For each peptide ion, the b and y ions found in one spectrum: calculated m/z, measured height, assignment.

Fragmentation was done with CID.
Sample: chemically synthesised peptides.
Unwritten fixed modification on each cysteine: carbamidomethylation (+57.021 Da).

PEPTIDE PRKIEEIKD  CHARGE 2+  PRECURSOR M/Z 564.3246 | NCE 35
497.8058 , 100 <b8^2+>
866.5094 , 44 <b7>
753.4254 , 19 <b6>
433.7584 , 13 <b7^2+>
262.1397 , 8 <y2>
375.2238 , 8 <y3>
624.3828 , 5 <b5>
495.3402 , 4 <b4>
254.1611 , 2 <b2>
382.2561 , 2 <b3>
504.2664 , 2 <y4>
377.2163 , 1 <b6^2+>

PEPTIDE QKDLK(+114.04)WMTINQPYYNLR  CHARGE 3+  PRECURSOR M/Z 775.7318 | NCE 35
825.4254 , 100 <y6>
750.8850 , 48 <b11^2+>
953.4839 , 24 <y7>
1067.5269 , 23 <y8>
413.2163 , 13 <y6^2+>
728.3726 , 10 <y5>
799.8928 , 10 <y12^2+>
686.8557 , 9 <b10^2+>
565.3093 , 8 <y4>
880.9431 , 7 <b13^2+>
629.8343 , 6 <b9^2+>
706.8532 , 6 <y11^2+>
402.2459 , 5 <y3>
534.2671 , 5 <y8^2+>
641.3329 , 5 <y10^2+>
727.4097 , 4 <b5>
590.8091 , 3 <y9^2+>
920.9618 , 3 <y13^2+>
962.4747 , 3 <b14^2+>
1180.6110 , 3 <y9>
1281.6586 , 3 <y10>
243.1396 , 2 <b4^2+>
457.2481 , 2 <b6^2+>
477.2456 , 2 <y7^2+>
485.2718 , 2 <b4>
573.2922 , 2 <b8^2+>
913.4890 , 2 <b6>
977.5038 , 2 <y14^2+>
1035.0173 , 2 <y15^2+>
1044.5295 , 2 <b7>
1145.5771 , 2 <b8>
1258.6613 , 2 <b9>
288.2030 , 1 <y2>
522.7684 , 1 <b7^2+>
1019.4962 , 1 <b15^2+>
1076.0382 , 1 <b16^2+>
1099.0648 , 1 <y16^2+>
1372.7042 , 1 <b10>

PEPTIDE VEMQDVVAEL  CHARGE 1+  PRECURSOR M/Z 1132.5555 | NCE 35
1001.4608 , 100 <b9>
801.3811 , 40 <b7>
872.4182 , 37 <b8>
702.3127 , 28 <b6>
773.4039 , 20 <y7>
603.2443 , 8 <b5>
904.4445 , 7 <y8>
645.3454 , 3 <y6>
488.2173 , 1 <b4>

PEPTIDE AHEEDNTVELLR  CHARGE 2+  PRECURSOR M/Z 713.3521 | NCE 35
696.2584 , 100 <b6>
1217.6008 , 100 <y10>
677.8335 , 51 <y11^2+>
1088.5582 , 49 <y9>
1251.5852 , 28 <b11>
844.4887 , 25 <y7>
959.5156 , 24 <y8>
401.2871 , 22 <y3>
338.1459 , 21 <b3>
530.3297 , 21 <y4>
209.1033 , 16 <b2>
1025.4170 , 16 <b9>
1138.5011 , 16 <b10>
288.2030 , 15 <y2>
582.2155 , 15 <b5>
629.3981 , 15 <y5>
626.2962 , 10 <b11^2+>
730.4457 , 10 <y6>
896.3745 , 10 <b8>
467.1885 , 9 <b4>
797.3060 , 6 <b7>
569.7542 , 4 <b10^2+>
399.1566 , 1 <b7^2+>
513.2122 , 1 <b9^2+>

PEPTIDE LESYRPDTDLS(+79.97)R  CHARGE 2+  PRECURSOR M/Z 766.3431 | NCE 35
1077.4847 , 100 <b9>
671.2760 , 67 <y5>
861.4101 , 65 <b7>
645.2797 , 51 <y10^2+>
649.3304 , 43 <b5>
883.3557 , 21 <y7>
709.8010 , 14 <y11^2+>
595.7880 , 13 <b10^2+>
1190.5688 , 13 <b10>
455.2014 , 12 <y3>
679.2872 , 10 <b11^2+>
442.1815 , 8 <y7^2+>
570.2283 , 7 <y4>
1357.5671 , 6 <b11>
373.6952 , 5 <b6^2+>
786.3029 , 5 <y6>
520.2321 , 4 <y8^2+>
539.2460 , 4 <b9^2+>
601.7637 , 4 <y9^2+>
962.4578 , 4 <b8>
1039.4568 , 4 <y8>
342.1173 , 3 <y2>
481.7325 , 2 <b8^2+>
493.2293 , 2 <b4>
746.3832 , 2 <b6>
431.2087 , 1 <b7^2+>

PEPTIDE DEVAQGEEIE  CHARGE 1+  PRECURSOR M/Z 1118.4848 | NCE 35
971.4316 , 100 <b9>
858.3476 , 35 <b8>
775.3469 , 12 <y7>
729.3050 , 11 <b7>
704.3098 , 10 <y6>
874.4153 , 4 <y8>
543.2409 , 3 <b5>
415.1823 , 2 <b4>
576.2512 , 2 <y5>
600.2624 , 2 <b6>

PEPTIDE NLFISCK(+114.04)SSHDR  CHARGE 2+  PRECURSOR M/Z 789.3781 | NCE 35
675.8146 , 100 <y10^2+>
1090.4695 , 79 <y8>
732.3566 , 42 <y11^2+>
375.2027 , 41 <b3>
602.2804 , 40 <y9^2+>
502.2224 , 28 <y7^2+>
1203.5535 , 25 <y9>
601.2689 , 24 <y5>
545.7383 , 23 <y8^2+>
1003.4374 , 19 <y7>
1403.6372 , 16 <b11>
514.2368 , 15 <y4>
1350.6219 , 15 <y10>
644.8088 , 12 <b10^2+>
843.4067 , 11 <y6>
488.2867 , 9 <b4>
735.3494 , 8 <b6>
977.4873 , 7 <b7>
427.2048 , 6 <y3>
290.1459 , 5 <y2>
1288.6102 , 5 <b10>
228.1343 , 4 <b2>
489.2473 , 4 <b7^2+>
575.3188 , 4 <b5>
1064.5193 , 4 <b8>
702.3223 , 3 <b11^2+>
532.7633 , 2 <b8^2+>